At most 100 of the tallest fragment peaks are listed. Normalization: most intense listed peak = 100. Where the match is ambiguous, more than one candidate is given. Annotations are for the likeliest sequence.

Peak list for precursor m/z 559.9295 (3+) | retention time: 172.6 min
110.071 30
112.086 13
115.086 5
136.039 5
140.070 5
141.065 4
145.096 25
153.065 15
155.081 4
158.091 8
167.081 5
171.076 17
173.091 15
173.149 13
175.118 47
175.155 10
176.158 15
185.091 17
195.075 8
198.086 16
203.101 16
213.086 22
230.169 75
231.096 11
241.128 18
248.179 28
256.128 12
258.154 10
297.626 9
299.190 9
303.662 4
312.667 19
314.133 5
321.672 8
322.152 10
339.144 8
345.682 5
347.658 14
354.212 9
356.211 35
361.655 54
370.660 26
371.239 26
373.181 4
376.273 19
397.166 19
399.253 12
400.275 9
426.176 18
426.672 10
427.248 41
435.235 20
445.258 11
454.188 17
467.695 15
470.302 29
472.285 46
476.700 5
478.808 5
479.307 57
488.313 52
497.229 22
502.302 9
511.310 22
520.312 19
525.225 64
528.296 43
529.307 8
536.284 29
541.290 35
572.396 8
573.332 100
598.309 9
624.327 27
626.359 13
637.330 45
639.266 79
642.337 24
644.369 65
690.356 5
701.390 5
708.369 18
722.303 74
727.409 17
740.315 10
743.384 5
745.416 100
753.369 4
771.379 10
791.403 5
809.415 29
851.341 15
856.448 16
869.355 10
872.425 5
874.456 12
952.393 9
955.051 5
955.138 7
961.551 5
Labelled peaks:
| m/z | ion |
|---|---|
| 175.118 | y1 +R |
| 322.152 | y2 +M[Oxidation] |
| 435.235 | y3 +L |
| 536.284 | y4 +T |
| 637.330 | y5 +T |
| 708.369 | y6 +A |
| 809.415 | y7 +T |
| 397.166 | b1 +[TMT6plex]-S[Phospho] |
| 454.188 | b2 +G |
| 525.225 | b3 +A |
| 639.266 | b4 +N |
| 740.315 | b5 +T |
| 869.355 | b6 +E |
| 158.091 | y1-17 |
| 258.154 | y2-64 |
| 153.065 | y2-17^2+ |
| 371.239 | y3-64 |
| 472.285 | y4-64 |
| 573.332 | y5-64 |
| 644.369 | y6-64 |
| 690.356 | y6-18 |
| 345.682 | y6-18^2+ |
| 745.416 | y7-64 |
| 791.403 | y7-18 |
| 874.456 | y8-64 |
| 356.211 | b2-98 |
| 427.248 | b3-98 |
| 541.290 | b4-98 |
| 642.337 | b5-98 |
| 722.303 | b5-18 |
| 771.379 | b6-98 |
| 851.341 | b6-18 |
| 872.425 | b7-98 |
| 952.393 | b7-18 |
| 497.229 | a3 |
| 112.086 | imm. R-17 |
| 230.169 | whole tag |
Peptide: [TMT6plex]-S[Phospho]GANTETATTLM[Oxidation]R
Confidence: almost certain, 99%
Modifications: a TMT 6/10/11-plex tag on the N-terminus, phosphorylation on S1 and oxidation on M12
Mass error: +1.4 ppm
Matched intensity: 55%
Bond coverage: 12 of 12
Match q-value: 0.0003
Species: Chlamydomonas reinhardtii
Observed mass: 1676.767 Da

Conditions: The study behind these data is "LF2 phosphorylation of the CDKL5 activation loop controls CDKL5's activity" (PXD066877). In terms of species, the sample is from Chlamydomonas reinhardtii. Flagella proteins separated by SDS-PAGE, in-gel trypsin digestion, TMT 6-plex labelling, high-pH reversed-phase fractionation (8 fractions) or Fe-NTA phosphopeptide enrichment; nanoLC C18 on Q Exactive Plus or Orbitrap Fusion. Protein digestion was performed with trypsin. Note that fragmentation was by HCD.